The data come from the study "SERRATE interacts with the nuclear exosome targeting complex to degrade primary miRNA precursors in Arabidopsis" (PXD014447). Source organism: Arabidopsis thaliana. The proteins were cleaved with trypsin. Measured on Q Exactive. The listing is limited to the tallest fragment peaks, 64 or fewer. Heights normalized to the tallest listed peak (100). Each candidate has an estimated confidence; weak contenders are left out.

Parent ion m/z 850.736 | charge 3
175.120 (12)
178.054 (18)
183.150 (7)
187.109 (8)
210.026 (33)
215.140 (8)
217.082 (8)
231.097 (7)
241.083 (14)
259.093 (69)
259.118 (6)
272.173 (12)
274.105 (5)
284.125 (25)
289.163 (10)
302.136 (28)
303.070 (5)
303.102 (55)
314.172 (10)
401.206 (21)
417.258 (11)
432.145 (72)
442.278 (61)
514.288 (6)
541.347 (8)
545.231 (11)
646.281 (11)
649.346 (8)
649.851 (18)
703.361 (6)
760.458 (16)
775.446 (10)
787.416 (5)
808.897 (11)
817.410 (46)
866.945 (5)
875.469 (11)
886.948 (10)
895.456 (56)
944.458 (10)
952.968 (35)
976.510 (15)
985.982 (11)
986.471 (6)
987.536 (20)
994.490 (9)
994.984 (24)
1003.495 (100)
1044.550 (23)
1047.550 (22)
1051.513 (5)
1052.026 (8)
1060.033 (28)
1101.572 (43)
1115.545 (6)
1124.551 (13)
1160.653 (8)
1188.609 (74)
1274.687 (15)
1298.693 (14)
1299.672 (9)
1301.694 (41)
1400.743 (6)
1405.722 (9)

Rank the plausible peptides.
1. [Acetyl]-MEEITDGVNNMNLATDSQKKNR (0.99)

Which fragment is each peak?
| m/z | ion |
|---|---|
| 1003.495 | y18²⁺ |
| 432.145 | b3 |
| 259.093 | EE internal |
| 895.456 | y16²⁺ |
| 303.102 | b2 |
| 817.410 | y14²⁺ |
| 952.968 | y17²⁺ |
| 1060.033 | y19²⁺ |
| 994.984 | y18-NH3²⁺ |
| 1047.550 | y9 |
| 1274.687 | y11 |
| 976.510 | y8 |
| 241.083 | EE-H2O internal |
| 1124.551 | y20²⁺ |
| 175.120 | y1 |
| 417.258 | y3 |
| 646.281 | b5 |
| 875.469 | y7 |
| 808.897 | y14-NH3²⁺ |
| 545.231 | b4 |
| 886.948 | y16-NH3²⁺ |
| 944.458 | y17-NH3²⁺ |
| 289.163 | y2 |
| 994.490 | y18-H2O²⁺ |
| 1405.722 | y12 |
| 215.140 | IT internal |
| 1160.653 | y10 |
| 217.082 | TD internal |
| 231.097 | EE-CO internal |
| 1115.545 | y20-H2O²⁺ |
| 703.361 | y12²⁺ |
| 274.105 | TDG internal |
| 866.945 | y15²⁺ |
| 1051.513 | y19-NH3²⁺ |
Likely co-fragmented peptide: DSVVLSGGPDYAVPLGR, 2+, precursor 851.44. Ions: b3 302.136, b4 401.206, y4 442.278, b5 514.288, y5 541.347, y7 775.446, y10 1044.550, y11 1101.572, y12 1188.609, y13 1301.694